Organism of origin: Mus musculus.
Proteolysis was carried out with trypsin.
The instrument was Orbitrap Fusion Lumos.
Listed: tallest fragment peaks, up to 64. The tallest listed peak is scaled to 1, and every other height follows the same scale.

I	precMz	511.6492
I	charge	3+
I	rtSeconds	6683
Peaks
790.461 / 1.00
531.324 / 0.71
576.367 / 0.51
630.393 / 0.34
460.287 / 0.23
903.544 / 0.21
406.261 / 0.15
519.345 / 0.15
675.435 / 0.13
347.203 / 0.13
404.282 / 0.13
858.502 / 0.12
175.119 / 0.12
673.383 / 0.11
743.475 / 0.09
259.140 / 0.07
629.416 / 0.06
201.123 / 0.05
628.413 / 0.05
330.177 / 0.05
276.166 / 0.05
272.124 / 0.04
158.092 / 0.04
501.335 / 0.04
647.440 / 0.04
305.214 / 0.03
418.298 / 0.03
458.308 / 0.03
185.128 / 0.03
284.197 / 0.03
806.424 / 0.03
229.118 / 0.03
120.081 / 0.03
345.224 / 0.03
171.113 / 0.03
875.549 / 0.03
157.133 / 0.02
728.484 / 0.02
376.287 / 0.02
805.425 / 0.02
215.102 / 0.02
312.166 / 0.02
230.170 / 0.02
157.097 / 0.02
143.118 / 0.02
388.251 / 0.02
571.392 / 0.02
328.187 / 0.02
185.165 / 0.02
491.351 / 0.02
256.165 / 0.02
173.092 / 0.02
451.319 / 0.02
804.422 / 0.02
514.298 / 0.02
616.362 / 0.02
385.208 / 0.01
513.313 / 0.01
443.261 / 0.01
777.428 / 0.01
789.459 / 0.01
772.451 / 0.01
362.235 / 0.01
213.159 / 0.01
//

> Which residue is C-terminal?
Residue: arginine (R).

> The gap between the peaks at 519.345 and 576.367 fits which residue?
It works out to 57.022, which fits glycine (G) (residue mass 57.021).

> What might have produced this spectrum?
[TMTpro]-TLGVDLVALATR (0.99)

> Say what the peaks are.
internal LG-CO = 143.12 | internal GV = 157.10 | internal AL-CO = 157.13 | y1-NH3 = 158.09 | internal LG = 171.11 | internal AT = 173.09 | y1 = 175.12 | internal AL = 185.13 | internal LV-CO = 185.17 | internal DL-CO = 201.12 | internal LV = 213.16 | internal VD = 215.10 | internal DL = 229.12 | internal ALA = 256.17 | y2-NH3 = 259.14 | internal GVD = 272.12 | y2 = 276.17 | internal LVA = 284.20 | tag ion = 305.21 | internal VDL = 328.19 | y3-NH3 = 330.18 | y3 = 347.20 | internal LGVD = 385.21 | b1 = 406.26 | y4-NH3 = 443.26 | y4 = 460.29 | a2 = 491.35 | b2-H2O = 501.34 | y5-H2O = 513.31 | y5-NH3 = 514.30 | b2 = 519.35 | y5 = 531.32 | b3 = 576.37 | y6 = 630.39 | a4 = 647.44 | b4 = 675.44 | y7 = 743.48 | b5-H2O = 772.45 | b5 = 790.46 | y8 = 858.50 | a6 = 875.55 | b6 = 903.54

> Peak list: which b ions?
b1, b2, b3, b4, b5 and b6.

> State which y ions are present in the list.
y1, y2, y3, y4, y5, y6, y7 and y8.

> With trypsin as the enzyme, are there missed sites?
No site was missed.

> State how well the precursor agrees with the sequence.
0.0 ppm, based on a calculated m/z of 511.6492.